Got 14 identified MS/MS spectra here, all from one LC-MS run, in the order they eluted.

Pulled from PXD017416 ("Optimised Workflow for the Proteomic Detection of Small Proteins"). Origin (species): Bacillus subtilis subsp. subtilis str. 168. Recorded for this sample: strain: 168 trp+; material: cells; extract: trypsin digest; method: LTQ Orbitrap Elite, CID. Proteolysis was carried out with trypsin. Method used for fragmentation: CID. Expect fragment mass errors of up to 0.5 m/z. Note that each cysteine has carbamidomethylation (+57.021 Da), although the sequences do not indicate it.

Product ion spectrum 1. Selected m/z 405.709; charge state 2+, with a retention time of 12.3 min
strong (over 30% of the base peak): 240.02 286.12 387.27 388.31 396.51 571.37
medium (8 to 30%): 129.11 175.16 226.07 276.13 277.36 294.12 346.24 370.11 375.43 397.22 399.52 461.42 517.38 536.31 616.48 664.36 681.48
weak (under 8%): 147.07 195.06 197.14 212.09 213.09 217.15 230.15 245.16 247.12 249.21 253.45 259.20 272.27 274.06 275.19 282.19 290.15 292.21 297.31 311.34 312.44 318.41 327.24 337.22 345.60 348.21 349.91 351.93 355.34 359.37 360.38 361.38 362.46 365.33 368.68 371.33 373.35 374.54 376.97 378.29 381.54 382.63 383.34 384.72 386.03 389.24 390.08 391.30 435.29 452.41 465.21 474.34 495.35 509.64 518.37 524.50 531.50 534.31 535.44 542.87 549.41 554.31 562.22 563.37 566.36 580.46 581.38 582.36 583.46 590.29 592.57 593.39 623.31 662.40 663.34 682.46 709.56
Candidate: [Gln->pyro-Glu]-QQPQAQK
Conf.: high, 98%
Lower-ranked matches: nothing close
Modified residues: cyclisation to pyroglutamate on the N-terminus
Chemical formula: C34H55N11O12
Fragment annotation: 396.51: p-H2O++; 286.12: y5++; 571.37: y5; 240.02: b2; 346.24: y3; 664.36: b6; 129.11: y1-H2O; 536.31: b5; 465.21: b4; 147.07: y1; 337.22: b3; 474.34: y4

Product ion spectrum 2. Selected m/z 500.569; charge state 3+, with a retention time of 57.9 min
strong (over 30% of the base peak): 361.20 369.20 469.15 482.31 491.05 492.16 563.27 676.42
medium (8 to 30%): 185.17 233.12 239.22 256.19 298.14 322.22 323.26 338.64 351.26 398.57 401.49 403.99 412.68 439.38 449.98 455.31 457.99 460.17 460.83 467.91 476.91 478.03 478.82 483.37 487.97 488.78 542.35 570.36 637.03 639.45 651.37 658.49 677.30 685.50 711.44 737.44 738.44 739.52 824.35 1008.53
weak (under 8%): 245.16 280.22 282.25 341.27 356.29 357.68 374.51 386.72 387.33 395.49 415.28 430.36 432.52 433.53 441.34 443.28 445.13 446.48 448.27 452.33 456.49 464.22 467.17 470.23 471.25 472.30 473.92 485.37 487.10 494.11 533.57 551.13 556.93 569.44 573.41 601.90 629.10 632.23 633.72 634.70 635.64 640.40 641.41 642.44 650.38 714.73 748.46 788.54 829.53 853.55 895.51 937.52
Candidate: EHNDTNILAMGER
Conf.: high, 99%
Lower-ranked matches: nothing close
Modified residues: none
Chemical formula: C60H98N20O23S
Fragment annotation: 492.16: y4; 563.27: y5; 469.15: b8++; 676.42: y6; 361.20: y3; 824.35: b7; 412.68: b7++; 570.36: b10++; 338.64: y6++; 239.22: a2; 677.30: y6 isotope; 1008.53: b9; 452.33: y8++; 937.52: b8; 356.29: b6++

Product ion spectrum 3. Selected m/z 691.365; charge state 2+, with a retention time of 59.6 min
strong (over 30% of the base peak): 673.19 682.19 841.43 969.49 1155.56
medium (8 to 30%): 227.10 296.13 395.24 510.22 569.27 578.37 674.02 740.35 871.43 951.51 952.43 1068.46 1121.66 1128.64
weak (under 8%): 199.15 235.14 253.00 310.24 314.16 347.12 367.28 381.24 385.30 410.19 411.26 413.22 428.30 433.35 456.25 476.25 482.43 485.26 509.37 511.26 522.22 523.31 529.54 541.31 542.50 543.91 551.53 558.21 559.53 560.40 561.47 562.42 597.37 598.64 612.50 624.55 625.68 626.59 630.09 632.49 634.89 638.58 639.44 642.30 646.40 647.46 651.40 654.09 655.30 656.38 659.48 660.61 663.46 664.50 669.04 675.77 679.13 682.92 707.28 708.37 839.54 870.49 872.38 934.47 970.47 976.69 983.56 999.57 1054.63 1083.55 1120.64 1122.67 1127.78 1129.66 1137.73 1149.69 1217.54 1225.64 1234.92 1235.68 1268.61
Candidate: LLSVQTTEEAYK
Conf.: high, 99%
Lower-ranked matches: nothing close
Modified residues: none
Chemical formula: C61H100N14O22
Fragment annotation: 682.19: p-H2O++; 1155.56: y10; 969.49: y8; 841.43: y7; 569.27: y10-H2O++; 1068.46: y9; 510.22: y4; 740.35: y6; 395.24: b4-H2O; 952.43: y8-NH3; 296.13: b3-H2O; 951.51: y8-H2O; 578.37: y10++; 227.10: b2; 639.44: y5; 970.47: y8 isotope; 1235.68: b11; 314.16: b3; 1054.63: b10-H2O; 541.31: b5; 642.30: b6; 523.31: b5-H2O; 310.24: y2; 1217.54: b11-H2O; 199.15: a2; 381.24: y3; 511.26: y4 isotope; 983.56: b9-H2O; 413.22: b4; 385.30: a4; 1268.61: y11

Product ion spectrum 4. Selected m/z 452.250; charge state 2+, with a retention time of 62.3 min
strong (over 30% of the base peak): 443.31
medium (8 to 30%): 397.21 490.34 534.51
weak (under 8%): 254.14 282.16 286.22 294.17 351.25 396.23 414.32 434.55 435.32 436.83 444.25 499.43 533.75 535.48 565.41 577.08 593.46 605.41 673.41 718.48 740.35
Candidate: QGLDPVFK
Conf.: high, 99%
Lower-ranked matches: nothing close
Modified residues: none
Chemical formula: C42H66N10O12
Fragment annotation: 443.31: p-H2O++; 490.34: y4; 397.21: b4-NH3; 605.41: y5; 294.17: y2; 740.35: b7-NH3; 593.46: b6-NH3; 282.16: b3-NH3

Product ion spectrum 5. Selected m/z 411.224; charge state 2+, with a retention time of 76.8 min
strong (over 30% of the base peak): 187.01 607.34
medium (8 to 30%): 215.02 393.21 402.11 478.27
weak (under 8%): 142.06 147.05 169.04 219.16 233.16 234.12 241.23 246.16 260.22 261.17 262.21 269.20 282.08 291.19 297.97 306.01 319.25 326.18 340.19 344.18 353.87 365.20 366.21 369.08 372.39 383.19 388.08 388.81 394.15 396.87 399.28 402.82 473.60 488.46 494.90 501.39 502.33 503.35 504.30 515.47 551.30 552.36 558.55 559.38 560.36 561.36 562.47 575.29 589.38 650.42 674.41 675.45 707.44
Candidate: DVEAFLK
Conf.: fairly high, 95%
Lower-ranked matches: nothing close
Modified residues: none
Chemical formula: C38H60N8O12
Fragment annotation: 607.34: y5; 187.01: a2; 215.02: b2; 402.11: p-H2O++; 478.27: y4; 344.18: b3; 675.45: b6; 326.18: b3-H2O; 353.87: y6++

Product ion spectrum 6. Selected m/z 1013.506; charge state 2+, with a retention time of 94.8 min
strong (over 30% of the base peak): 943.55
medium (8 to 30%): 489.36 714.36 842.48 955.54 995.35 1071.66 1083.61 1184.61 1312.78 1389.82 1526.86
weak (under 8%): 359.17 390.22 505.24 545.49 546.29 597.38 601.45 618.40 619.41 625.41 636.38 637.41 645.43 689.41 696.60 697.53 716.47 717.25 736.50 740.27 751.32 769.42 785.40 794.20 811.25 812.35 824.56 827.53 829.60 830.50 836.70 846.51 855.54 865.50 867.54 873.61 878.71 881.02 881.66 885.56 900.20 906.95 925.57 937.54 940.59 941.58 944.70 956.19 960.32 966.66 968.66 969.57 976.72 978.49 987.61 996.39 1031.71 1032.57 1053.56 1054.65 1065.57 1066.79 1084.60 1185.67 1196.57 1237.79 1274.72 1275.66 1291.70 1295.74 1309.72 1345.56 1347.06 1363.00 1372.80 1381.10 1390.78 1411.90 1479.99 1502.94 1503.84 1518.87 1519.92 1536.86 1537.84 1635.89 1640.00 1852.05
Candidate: TDAVLDVQIQPGNEEEIR
Conf.: high, 99%
Lower-ranked matches: nothing close
Modified residues: none
Chemical formula: C85H140N24O33
Fragment annotation: 943.55: y8; 1071.66: y9; 955.54: b9; 1083.61: b10; 1312.78: y11; 1184.61: y10; 714.36: b7; 842.48: b8; 1526.86: y13; 1065.57: b10-H2O; 937.54: b9-H2O; 1054.65: y9-NH3; 1411.90: y12; 1852.05: b17; 824.56: b8-H2O; 696.60: b7-H2O; 829.60: y7-NH3; 1640.00: y14; 1053.56: y9-H2O; 846.51: y7; 1295.74: y11-NH3; 1084.60: b10 isotope; 944.70: y8 isotope; 830.50: y7-NH3 isotope; 1237.79: b12; 1185.67: y10 isotope; 697.53: b7-H2O isotope

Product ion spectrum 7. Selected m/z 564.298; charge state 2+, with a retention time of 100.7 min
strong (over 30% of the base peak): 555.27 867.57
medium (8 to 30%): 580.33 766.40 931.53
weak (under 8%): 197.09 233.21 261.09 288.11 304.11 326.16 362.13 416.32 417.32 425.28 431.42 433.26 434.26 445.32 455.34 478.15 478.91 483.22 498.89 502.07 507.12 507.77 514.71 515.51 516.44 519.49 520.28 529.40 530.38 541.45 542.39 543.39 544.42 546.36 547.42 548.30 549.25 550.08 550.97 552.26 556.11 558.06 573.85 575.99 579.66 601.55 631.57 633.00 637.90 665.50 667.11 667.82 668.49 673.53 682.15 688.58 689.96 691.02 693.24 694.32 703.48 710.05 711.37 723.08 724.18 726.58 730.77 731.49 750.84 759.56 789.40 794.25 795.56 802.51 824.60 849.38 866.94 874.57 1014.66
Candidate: IFTWYLER
Conf.: high, 99%
Lower-ranked matches: nothing close
Modified residues: none
Chemical formula: C56H78N12O13
Fragment annotation: 555.27: p-H2O++; 867.57: y6; 766.40: y5; 580.33: y4; 233.21: a2; 261.09: b2; 362.13: b3; 417.32: y3; 824.60: b6; 304.11: y2; 434.26: y6++

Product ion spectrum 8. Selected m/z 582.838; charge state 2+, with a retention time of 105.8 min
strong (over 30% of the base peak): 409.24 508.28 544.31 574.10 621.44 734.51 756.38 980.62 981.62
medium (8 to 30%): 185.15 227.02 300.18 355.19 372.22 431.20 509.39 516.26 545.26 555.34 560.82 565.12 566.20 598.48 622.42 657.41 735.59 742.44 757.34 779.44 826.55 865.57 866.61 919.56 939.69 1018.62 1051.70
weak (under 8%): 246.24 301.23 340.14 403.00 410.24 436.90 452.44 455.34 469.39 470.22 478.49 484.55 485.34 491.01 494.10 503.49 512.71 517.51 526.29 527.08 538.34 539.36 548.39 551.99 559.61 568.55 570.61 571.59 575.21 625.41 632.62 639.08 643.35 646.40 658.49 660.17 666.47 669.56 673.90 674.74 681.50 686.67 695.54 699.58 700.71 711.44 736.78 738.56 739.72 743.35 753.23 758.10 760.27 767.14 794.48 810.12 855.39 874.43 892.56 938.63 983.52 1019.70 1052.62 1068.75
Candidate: LADMIIVYVK
Conf.: high, 99%
Lower-ranked matches: nothing close
Modified residues: none
Chemical formula: C55H93N11O14S
Fragment annotation: 980.62: y8; 621.44: y5; 734.51: y6; 544.31: b5; 409.24: y3; 981.62: y8 isotope; 508.28: y4; 574.10: p-H2O++; 756.38: b7; 735.59: y6 isotope; 431.20: b4; 622.42: y5 isotope; 657.41: b6; 757.34: b7 isotope; 300.18: b3; 865.57: y7; 1018.62: b9; 919.56: b8; 1051.70: y9; 509.39: y4 isotope; 185.15: b2; 866.61: y7 isotope; 545.26: b5 isotope; 658.49: b6 isotope; 410.24: y3 isotope; 246.24: y2; 1052.62: y9 isotope; 1019.70: b9 isotope

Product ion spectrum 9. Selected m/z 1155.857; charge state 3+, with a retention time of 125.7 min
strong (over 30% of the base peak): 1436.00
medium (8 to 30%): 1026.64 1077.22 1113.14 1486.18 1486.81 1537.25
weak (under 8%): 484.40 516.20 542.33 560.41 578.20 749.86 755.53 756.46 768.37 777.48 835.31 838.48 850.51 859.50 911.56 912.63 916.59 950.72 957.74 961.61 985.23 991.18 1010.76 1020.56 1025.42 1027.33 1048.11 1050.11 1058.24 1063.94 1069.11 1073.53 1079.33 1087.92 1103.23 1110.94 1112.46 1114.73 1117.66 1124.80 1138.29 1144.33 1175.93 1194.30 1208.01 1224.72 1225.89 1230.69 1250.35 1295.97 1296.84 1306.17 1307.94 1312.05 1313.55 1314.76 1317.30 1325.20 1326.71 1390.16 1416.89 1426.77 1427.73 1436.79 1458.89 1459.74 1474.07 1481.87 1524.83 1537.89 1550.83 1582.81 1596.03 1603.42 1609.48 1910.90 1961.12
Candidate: ETYTTPYCIIATGYYDHPNYMGVPGEDLPK
Conf.: fairly high, 90%
Lower-ranked matches: nothing close
Modified residues: only the fixed ones
Chemical formula: C157H225N35O50S2
Fragment annotation: 1436.00: y25++; 1486.18: y26++; 1026.64: y18++; 1077.22: y19++; 755.53: y7; 1079.33: y28+++; 957.74: y25+++; 1225.89: y22++; 838.48: b7-H2O; 991.18: y26+++; 1416.89: y13; 756.46: y7 isotope

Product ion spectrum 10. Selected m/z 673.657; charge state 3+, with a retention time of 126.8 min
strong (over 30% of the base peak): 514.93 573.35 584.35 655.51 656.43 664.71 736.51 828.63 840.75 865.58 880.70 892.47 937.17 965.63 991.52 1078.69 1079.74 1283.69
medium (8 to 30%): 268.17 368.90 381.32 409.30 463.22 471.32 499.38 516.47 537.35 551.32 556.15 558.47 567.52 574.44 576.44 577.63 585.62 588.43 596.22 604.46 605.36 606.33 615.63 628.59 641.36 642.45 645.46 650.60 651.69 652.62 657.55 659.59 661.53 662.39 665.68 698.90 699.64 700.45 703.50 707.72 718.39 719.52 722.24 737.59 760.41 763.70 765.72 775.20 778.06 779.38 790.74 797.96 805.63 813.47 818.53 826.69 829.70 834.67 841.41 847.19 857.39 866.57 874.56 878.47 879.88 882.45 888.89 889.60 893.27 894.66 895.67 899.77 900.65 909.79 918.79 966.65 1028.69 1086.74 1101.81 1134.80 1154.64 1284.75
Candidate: LEDILDEYYEYGQQIK
Conf.: high, 99%
Lower-ranked matches: nothing close
Modified residues: none
Chemical formula: C92H135N19O32
Fragment annotation: 937.17: b15++; 736.51: y6; 991.52: b8; 573.35: y5; 1283.69: b10; 880.70: b14++; 828.63: b7; 514.93: y8++; 865.58: y7; 584.35: b5; 1028.69: y8; 1154.64: b9; 574.44: y5 isotope; 737.59: y6 isotope; 866.57: y7 isotope; 829.70: b7 isotope; 1284.75: b10 isotope; 642.45: b10++; 718.39: y11++; 775.20: y12++; 516.47: y4; 471.32: b4; 499.38: y4-NH3

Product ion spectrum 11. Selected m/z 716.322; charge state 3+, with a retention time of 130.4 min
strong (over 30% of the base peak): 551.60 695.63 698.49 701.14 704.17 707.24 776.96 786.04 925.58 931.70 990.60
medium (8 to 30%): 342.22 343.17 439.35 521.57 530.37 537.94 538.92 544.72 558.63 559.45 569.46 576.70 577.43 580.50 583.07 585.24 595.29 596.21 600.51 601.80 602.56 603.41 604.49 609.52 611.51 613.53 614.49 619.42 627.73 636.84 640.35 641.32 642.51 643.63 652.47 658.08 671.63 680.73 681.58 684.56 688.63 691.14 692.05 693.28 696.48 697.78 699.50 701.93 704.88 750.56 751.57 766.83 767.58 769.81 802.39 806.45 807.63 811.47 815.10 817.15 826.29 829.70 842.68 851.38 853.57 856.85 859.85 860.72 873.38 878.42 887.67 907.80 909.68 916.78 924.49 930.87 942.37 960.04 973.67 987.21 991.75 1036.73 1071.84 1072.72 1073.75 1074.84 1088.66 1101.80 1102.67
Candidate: ETNTMPQWAGSCWYFLR
Conf.: fairly high, 85%
Lower-ranked matches: something unlisted [very low, 15%]
Modified residues: only the fixed ones
Chemical formula: C97H135N25O27S2
Fragment annotation: 786.04: y12++; 987.21: b16++; 530.37: b9++; 544.72: y8++; 856.85: b14++; 851.38: y13++; 802.39: b7; 580.50: y9++

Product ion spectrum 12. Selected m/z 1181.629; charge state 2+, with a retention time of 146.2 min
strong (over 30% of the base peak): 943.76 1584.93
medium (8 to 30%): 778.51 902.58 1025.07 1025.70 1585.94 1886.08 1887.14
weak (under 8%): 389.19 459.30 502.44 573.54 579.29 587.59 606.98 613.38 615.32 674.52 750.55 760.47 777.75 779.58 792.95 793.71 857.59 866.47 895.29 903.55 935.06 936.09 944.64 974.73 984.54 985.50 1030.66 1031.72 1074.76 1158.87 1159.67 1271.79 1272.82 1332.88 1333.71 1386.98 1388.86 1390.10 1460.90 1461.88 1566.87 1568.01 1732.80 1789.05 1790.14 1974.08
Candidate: TLVYPGFPTDLQQPMTALLTR
Conf.: high, 99%
Lower-ranked matches: nothing close
Modified residues: none
Chemical formula: C108H172N26O31S
Fragment annotation: 943.76: y17++; 1584.93: y14; 902.58: y8; 1025.07: y18++; 1585.94: y14 isotope; 1887.14: y17 isotope; 1886.08: y17; 778.51: b7; 1271.79: y11; 760.47: b7-H2O; 1030.66: y9; 1158.87: y10; 792.95: y14++; 1460.90: b13; 903.55: y8 isotope; 1074.76: y19++; 1031.72: y9 isotope; 1789.05: y16; 1386.98: y12; 1332.88: b12; 1461.88: b13 isotope; 1790.14: y16 isotope; 1333.71: b12 isotope; 1272.82: y11 isotope; 613.38: b6-H2O; 1974.08: b18; 674.52: y6; 779.58: b7 isotope; 502.44: y4; 857.59: b8-H2O; 1566.87: y14-H2O; 459.30: b4-H2O; 573.54: y5

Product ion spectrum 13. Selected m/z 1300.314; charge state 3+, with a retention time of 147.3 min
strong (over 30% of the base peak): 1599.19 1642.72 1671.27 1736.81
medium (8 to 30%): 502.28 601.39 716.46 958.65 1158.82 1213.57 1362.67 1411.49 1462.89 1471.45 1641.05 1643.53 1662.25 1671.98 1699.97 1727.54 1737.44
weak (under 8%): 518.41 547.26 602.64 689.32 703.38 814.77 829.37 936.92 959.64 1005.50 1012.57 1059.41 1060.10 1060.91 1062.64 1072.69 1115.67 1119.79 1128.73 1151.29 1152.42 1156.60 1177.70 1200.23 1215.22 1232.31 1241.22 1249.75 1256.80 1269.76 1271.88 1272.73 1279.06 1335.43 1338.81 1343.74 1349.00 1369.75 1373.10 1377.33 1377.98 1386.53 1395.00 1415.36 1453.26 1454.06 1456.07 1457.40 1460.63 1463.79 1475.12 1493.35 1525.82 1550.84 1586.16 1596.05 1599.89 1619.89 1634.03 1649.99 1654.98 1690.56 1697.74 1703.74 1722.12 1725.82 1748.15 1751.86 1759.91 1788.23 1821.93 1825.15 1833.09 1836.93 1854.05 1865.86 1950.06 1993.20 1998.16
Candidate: AGVSLMGSPNYVELFQQQIDHIQSQGIEIDVPEEK
Conf.: high, 99%
Lower-ranked matches: nothing close
Modified residues: none
Chemical formula: C171H268N44O58S
Fragment annotation: 1671.27: y29++; 1599.19: y27++; 1736.81: y30++; 1642.72: y28++; 1362.67: y23++; 502.28: y4; 1411.49: y24++; 1727.54: y30-H2O++; 1471.45: b27++; 601.39: y5; 958.65: y8; 1641.05: b30-H2O++; 716.46: y6; 1662.25: y29-H2O++ or y29-NH3++; 1128.73: y10; 1649.99: b30++; 1836.93: y16; 703.38: b8; 1256.80: y11; 829.37: y7; 1343.74: y12; 1241.22: y21++; 959.64: y8 isotope; 1748.15: b32++; 1493.35: y25++; 1821.93: b17

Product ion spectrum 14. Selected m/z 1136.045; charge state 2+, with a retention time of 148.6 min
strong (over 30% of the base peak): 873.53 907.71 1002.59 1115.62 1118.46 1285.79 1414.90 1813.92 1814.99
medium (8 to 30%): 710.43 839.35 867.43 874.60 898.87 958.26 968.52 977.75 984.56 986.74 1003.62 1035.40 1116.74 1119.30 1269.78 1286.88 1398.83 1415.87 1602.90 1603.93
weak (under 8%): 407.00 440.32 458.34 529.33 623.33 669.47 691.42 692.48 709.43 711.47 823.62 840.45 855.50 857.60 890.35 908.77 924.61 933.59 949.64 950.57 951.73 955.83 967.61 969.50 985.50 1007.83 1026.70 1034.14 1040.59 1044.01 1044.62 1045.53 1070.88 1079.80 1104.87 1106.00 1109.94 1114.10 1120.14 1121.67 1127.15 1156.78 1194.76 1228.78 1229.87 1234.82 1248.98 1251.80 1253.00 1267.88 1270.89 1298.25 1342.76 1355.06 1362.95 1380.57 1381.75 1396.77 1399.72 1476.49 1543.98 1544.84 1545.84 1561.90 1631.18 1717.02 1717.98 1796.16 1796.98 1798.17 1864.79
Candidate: LADGTPNGMEGLLEYSTDLFK
Conf.: high, 99%
Lower-ranked matches: nothing close
Modified residues: none
Chemical formula: C100H155N23O35S
Fragment annotation: 907.71: y16++; 1813.92: y16; 1814.99: y16 isotope; 1285.79: y11; 1115.62: y9; 1002.59: y8; 1414.90: y12; 873.53: y7; 1286.88: y11 isotope; 710.43: y6; 986.74: y18++; 1116.74: y9 isotope; 1003.62: y8 isotope; 1415.87: y12 isotope; 1602.90: y14; 958.26: y17++; 977.75: y18-H2O++; 874.60: y7 isotope; 839.35: b9-H2O; 1603.93: y14 isotope; 968.52: b10-H2O; 1398.83: b14; 984.56: y8-H2O; 1269.78: b13; 1251.80: b13-H2O; 1796.98: y16-NH3; 857.60: b9; 711.47: y6 isotope; 1561.90: b15; 458.34: b5; 440.32: b5-H2O; 623.33: y5; 1270.89: b13 isotope; 1228.78: y10; 1717.98: y15 isotope; 1717.02: y15; 1229.87: y10 isotope; 1545.84: y13; 855.50: y7-H2O; 669.47: b7; 1396.77: y12-H2O; 1798.17: y16-NH3 isotope; 692.48: y6-H2O; 1127.15: p-H2O++; 709.43: b8-NH3; 1399.72: b14 isotope